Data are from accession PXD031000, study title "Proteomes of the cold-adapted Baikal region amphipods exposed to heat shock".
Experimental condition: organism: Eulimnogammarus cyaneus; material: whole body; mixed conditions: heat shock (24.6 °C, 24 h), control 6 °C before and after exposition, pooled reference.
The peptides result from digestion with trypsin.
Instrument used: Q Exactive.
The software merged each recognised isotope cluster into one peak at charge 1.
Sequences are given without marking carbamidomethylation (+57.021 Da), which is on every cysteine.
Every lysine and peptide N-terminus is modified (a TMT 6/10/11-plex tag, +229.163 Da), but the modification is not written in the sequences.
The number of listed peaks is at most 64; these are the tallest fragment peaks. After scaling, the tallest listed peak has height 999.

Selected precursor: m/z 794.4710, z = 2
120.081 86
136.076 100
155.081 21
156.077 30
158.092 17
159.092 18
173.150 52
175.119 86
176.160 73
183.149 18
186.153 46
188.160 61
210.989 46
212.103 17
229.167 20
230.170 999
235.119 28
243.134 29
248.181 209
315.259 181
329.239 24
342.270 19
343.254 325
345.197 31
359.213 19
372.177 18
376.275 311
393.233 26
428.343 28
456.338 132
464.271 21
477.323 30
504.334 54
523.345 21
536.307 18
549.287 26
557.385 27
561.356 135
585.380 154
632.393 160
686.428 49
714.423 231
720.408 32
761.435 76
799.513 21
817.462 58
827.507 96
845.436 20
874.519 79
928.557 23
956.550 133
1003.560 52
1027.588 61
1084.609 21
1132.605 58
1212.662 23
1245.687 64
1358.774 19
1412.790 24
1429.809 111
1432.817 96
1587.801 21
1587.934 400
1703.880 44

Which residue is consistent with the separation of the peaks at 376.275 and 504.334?
The difference is 128.059, which corresponds to glutamine (Q), residue mass 128.059.

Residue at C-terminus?
K = lysine.

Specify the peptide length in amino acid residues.
10 residues in total.

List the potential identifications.
LLEELEAGQK - almost certain, 99%

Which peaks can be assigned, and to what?
intact tag = 230.170, int(LE) = 243.134, a1 = 315.259, b1 = 343.254, int(LEE) = 372.177, y1 = 376.275, a2 = 428.343, b2 = 456.338, y2 = 504.334, a3 = 557.385, y3 = 561.356, b3 = 585.380, y4 = 632.393, a4 = 686.428, b4 = 714.423, y5 = 761.435, a5 = 799.513, b5 = 827.507, y6 = 874.519, a6 = 928.557, b6 = 956.550, y7 = 1003.560, b7 = 1027.588, b8 = 1084.609, y8 = 1132.605, b9 = 1212.662, y9 = 1245.687, precursor = 1587.934

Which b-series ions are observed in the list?
b1, b2, b3, b4, b5, b6, b7, b8 and b9.

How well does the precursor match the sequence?
Theoretical m/z = 794.4715, thus error = -0.7 ppm.

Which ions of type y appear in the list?
y1, y2, y3, y4, y5, y6, y7, y8 and y9.

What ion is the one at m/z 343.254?
Assignment for m/z 343.254: b1, i.e. the first residue (L), charge 1+.